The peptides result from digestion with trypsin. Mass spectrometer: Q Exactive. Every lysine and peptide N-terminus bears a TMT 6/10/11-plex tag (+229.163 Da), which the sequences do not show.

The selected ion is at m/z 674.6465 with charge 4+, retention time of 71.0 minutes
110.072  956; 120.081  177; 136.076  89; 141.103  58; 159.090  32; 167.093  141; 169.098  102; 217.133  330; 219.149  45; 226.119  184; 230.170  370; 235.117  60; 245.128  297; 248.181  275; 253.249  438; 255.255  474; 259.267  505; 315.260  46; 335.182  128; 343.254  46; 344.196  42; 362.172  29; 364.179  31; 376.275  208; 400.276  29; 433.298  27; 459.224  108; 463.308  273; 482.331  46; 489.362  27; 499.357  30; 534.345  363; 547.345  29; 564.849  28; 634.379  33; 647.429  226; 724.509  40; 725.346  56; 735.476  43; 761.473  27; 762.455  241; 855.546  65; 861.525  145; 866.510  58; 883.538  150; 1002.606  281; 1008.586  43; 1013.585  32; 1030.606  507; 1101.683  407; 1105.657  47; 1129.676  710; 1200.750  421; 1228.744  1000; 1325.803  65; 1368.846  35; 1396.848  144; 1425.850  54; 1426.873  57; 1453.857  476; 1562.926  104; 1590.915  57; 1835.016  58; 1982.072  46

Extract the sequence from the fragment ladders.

The precursor sits at m/z 674.6465 with charge 4+, so the neutral mass is 2694.557 Da.

y ions, from the C-terminus, starting at water plus a proton (19.018):
y1 376.275: +357.257 = K(+229.16)
y2 463.308: +87.033 = S
y3 534.345: +71.037 = A
y4 647.429: +113.084 = L/I
y5 762.455: +115.026 = possibly D
y6 861.525: +99.070 = V
y7 1008.586: +147.061 = F
Beyond the last y ion, up to the whole peptide (MH+): 1686.98 = residues left unassigned

The b series goes from the N-terminus, and its starting value is a proton (1.007):
b1 343.254: +342.247 = L/I with the terminal +229.16
b2 499.357: +156.103 = R
b 883.538: +384.181 = residues left unassigned
b 1030.606: +147.068 = F
b 1129.676: +99.070 = V
b 1228.744: +99.068 = V
b 1325.803: +97.059 = P
b 1453.857: +128.054 = a gap consistent with Q, or A + G
b 1590.915: +137.058 = H

b 1590.915 plus y 1008.586 differs from the neutral mass plus two protons by 97.07 = P

Reading, N- to C-terminus: LR[384.181 Da]FVVP[128.054 Da]HPFV[115.026 Da]LASK (unresolved stretches are given as masses). Each L may be isoleucine.

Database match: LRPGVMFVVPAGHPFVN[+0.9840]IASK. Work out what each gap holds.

384.181 Da is PGVM, whose residues add up to 384.183.
128.054 Da is AG, whose residues add up to 128.059.
115.026 Da is N[+0.9840], whose residues add up to 115.027.
The whole peptide comes to 2694.545 Da, against 2694.557 measured.

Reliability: confident
Annotated peaks: 110.072: immonium H; 120.081: immonium F; 141.103: int PA-CO; 169.098: int PA; 217.133: int PF-CO; 226.119: int PAG; 230.170: whole tag; 235.117: int HP; 245.128: int PF; 315.260: a1; 343.254: b1; 344.196: int PFV; 362.172: int FVN[+0.9840]; 376.275: y1; 459.224: int PFVN[+0.9840]; 463.308: y2; 482.331: b2-NH3; 499.357: b2; 534.345: y3; 647.429: y4; 735.476: b5-NH3; 762.455: y5; 855.546: a6; 861.525: y6; 866.510: b6-NH3; 883.538: b6; 1002.606: a7; 1008.586: y7; 1013.585: b7-NH3; 1030.606: b7; 1101.683: a8; 1129.676: b8; 1200.750: a9; 1228.744: b9; 1325.803: b10; 1453.857: b12; 1562.926: a13; 1590.915: b13